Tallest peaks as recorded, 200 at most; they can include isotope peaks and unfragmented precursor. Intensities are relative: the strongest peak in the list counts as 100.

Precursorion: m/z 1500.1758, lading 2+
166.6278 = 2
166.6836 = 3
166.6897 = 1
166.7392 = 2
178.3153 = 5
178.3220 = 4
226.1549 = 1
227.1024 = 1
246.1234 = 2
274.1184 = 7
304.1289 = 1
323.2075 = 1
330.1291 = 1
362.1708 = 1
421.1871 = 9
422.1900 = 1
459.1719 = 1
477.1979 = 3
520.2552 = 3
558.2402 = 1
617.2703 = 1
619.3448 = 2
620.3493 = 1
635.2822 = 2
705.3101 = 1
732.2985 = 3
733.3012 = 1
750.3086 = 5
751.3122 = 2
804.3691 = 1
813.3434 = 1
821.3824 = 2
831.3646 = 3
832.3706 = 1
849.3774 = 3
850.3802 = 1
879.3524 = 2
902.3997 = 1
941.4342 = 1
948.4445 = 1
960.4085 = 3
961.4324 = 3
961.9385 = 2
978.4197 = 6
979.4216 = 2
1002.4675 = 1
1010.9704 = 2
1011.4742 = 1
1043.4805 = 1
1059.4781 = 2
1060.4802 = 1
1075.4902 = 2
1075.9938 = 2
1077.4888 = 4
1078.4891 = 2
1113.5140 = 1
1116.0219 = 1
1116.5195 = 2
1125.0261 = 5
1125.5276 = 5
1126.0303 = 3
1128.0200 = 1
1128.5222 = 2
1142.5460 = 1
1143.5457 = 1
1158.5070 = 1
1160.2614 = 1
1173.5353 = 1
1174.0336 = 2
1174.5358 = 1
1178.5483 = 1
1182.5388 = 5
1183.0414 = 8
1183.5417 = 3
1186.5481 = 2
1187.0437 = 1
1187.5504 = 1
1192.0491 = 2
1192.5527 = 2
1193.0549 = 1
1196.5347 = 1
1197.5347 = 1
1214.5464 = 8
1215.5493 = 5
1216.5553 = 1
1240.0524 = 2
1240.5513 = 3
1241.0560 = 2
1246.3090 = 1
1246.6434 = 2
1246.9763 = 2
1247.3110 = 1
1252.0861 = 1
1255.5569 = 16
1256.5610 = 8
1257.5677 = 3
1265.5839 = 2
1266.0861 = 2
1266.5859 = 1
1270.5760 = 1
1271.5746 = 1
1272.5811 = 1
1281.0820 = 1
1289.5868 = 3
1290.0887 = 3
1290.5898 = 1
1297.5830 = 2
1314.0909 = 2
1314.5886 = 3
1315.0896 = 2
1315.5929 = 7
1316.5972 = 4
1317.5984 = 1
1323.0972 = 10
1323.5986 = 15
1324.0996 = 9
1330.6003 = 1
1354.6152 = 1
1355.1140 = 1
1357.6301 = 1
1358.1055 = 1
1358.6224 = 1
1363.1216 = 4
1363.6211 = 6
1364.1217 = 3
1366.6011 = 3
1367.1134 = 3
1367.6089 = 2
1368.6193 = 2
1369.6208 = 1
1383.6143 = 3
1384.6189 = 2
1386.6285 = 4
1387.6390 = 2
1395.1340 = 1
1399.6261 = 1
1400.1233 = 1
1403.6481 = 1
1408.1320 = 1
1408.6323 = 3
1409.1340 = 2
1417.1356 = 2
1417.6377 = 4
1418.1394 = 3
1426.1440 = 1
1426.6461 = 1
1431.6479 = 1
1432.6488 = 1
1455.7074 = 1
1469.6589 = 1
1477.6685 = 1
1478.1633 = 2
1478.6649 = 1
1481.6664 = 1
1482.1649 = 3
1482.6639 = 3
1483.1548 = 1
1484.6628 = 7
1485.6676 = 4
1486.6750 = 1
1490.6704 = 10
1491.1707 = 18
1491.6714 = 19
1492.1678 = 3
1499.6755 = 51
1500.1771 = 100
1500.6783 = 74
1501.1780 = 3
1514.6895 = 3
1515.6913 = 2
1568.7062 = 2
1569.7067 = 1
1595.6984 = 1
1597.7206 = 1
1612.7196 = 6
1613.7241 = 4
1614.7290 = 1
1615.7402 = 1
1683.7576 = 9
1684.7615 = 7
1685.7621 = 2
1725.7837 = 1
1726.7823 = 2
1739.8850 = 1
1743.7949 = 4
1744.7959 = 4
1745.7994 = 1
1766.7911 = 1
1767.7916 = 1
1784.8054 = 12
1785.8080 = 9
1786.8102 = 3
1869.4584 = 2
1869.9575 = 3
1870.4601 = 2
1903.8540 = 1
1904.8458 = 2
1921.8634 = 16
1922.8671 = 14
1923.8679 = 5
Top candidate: SWFVDDVEVHTAQTQPREEQFN[Deamidated]STF with an M+1 precursor (0.90)
Intensity explained: 89%; Measured neutral mass: 2998.337 Da (M+1 peak)
Annotation:
- 1158.51: y9
- 1255.56: y10
- 1383.61: y11
- 1484.66: y12
- 1612.72: y13
- 1683.76: y14
- 1784.81: y15
- 1921.86: y16
- 961.43: y16^2
- 1010.97: y17^2
- 1075.49: y18^2
- 1125.03: y19^2
- 1182.54: y20^2
- 1240.05: y21^2
- 1289.59: y22^2
- 1363.12: y23^2
- 274.12: b2
- 421.19: b3
- 520.26: b4
- 635.28: b5
- 750.31: b6
- 849.38: b7
- 978.42: b8
- 1077.49: b9
- 1214.55: b10
- 1315.59: b11
- 1386.63: b12
- 1514.69: b13
- 1615.74: b14
- 1743.79: b15
- 1128.02: b19^2
- 1192.05: b20^2
- 1265.58: b21^2
- 1323.10: b22^2
- 1366.60: b23^2
- 1417.14: b24^2
- 1595.70: y13-NH3
- 1766.79: y15-H2O
- 1903.85: y16-H2O
- 1904.85: y16-NH3
- 1116.02: y19-H2O^2
- 1116.52: y19-NH3^2
- 1173.54: y20-H2O^2
- 1174.03: y20-NH3^2
- 1281.08: y22-NH3^2
- 1354.62: y23-NH3^2
- 617.27: b5-H2O
- 732.30: b6-H2O
- 831.36: b7-H2O
- 960.41: b8-H2O
- 1059.48: b9-H2O
- 1196.53: b10-H2O
- 1297.58: b11-H2O
- 1368.62: b12-H2O
- 1597.72: b14-H2O
- 1725.78: b15-H2O
- 1726.78: b15-NH3
- 1314.09: b22-H2O^2
- 1358.11: b23-NH3^2
- 1408.13: b24-H2O^2
- 1408.63: b24-NH3^2
- 246.12: a2
- 821.38: a7
- 1186.55: a10
- 1490.67: p-H2O^2
- 1499.68: p^2
- 330.13: internal VDD
- 362.17: internal FVD
- 459.17: internal DDVE
- 477.20: internal FVDD
- 422.19: b3 M+1
- 733.30: b6-H2O M+1
- 751.31: b6 M+1
- 832.37: b7-H2O M+1
- 850.38: b7 M+1
- 961.94: y16^2 M+1
- 979.42: b8 M+1
- 1011.47: y17^2 M+1
- 1060.48: b9-H2O M+1
- 1075.99: y18^2 M+1
- 1078.49: b9 M+1
- 1125.53: y19^2 M+1
- 1126.03: y19^2 M+2
- 1128.52: b19^2 M+1
- 1174.54: y20-NH3^2 M+1
- 1183.04: y20^2 M+1
- 1183.54: y20^2 M+2
- 1187.55: a10 M+1
- 1192.55: b20^2 M+1
- 1193.05: b20^2 M+2
- 1197.53: b10-H2O M+1
- 1215.55: b10 M+1
- 1216.56: b10 M+2
- 1240.55: y21^2 M+1
- 1241.06: y21^2 M+2
- 1256.56: y10 M+1
- 1257.57: y10 M+2
- 1266.09: b21^2 M+1
- 1266.59: b21^2 M+2
- 1290.09: y22^2 M+1
- 1290.59: y22^2 M+2
- 1314.59: b22-H2O^2 M+1
- 1315.09: b22-H2O^2 M+2
- 1316.60: b11 M+1
- 1317.60: b11 M+2
- 1323.60: b22^2 M+1
- 1324.10: b22^2 M+2
- 1355.11: y23-NH3^2 M+1
- 1363.62: y23^2 M+1
- 1364.12: y23^2 M+2
- 1367.11: b23^2 M+1
- 1367.61: b23^2 M+2
- 1369.62: b12-H2O M+1
- 1384.62: y11 M+1
- 1387.64: b12 M+1
- 1409.13: b24-NH3^2 M+1
- 1417.64: b24^2 M+1
- 1418.14: b24^2 M+2
- 1485.67: y12 M+1
- 1486.68: y12 M+2
- 1491.17: p-H2O^2 M+1
- 1491.67: p-H2O^2 M+2
- 1492.17: p-H2O^2 M+3
- 1500.18: p^2 M+1
- 1500.68: p^2 M+2
- 1501.18: p^2 M+3
- 1515.69: b13 M+1
- 1613.72: y13 M+1
- 1614.73: y13 M+2
- 1684.76: y14 M+1
- 1685.76: y14 M+2
- 1744.80: b15 M+1
- 1745.80: b15 M+2
- 1767.79: y15-H2O M+1
- 1785.81: y15 M+1
- 1786.81: y15 M+2
- 1922.87: y16 M+1
- 1923.87: y16 M+2

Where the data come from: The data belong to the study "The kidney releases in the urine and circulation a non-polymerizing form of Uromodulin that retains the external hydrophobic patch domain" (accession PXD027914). Species of origin: Homo sapiens. Sample conditions: method: Orbitrap Fusion Lumos, chymotrypsin digest, EThcD. Protease: chymotrypsin. Peptides were fragmented with HCD.